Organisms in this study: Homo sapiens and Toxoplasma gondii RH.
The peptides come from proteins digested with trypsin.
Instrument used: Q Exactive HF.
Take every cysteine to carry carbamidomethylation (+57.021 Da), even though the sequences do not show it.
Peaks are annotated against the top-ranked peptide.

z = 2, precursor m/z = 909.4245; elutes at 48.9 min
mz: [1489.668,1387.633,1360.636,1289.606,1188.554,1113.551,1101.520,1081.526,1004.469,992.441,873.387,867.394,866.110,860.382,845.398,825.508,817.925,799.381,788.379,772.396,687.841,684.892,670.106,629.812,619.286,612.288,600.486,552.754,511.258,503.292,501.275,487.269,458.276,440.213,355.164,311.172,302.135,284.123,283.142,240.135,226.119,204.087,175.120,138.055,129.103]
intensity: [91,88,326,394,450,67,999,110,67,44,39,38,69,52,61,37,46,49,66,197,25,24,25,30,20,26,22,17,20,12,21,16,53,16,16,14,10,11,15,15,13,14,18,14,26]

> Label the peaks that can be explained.
175.120 -> y1, 458.276 -> y4, 1004.469 -> y10, 1101.520 -> y11, 1188.554 -> y12, 1289.606 -> y13, 1360.636 -> y14, 1489.668 -> y15, 311.172 -> b4-18, 440.213 -> b5-18, 511.258 -> b6-18, 129.103 -> a2, 284.123 -> GEP internal, 302.135 -> ATE internal

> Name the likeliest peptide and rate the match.
* GVATEATSPSEGSGEPSVR - 90%

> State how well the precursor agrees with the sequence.
The expected m/z is 909.4292, making the error -5.2 ppm.

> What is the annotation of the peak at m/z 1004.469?
Assignment for m/z 1004.469: y10, i.e. the last 10 residues (SEGSGEPSVR), charge 1+.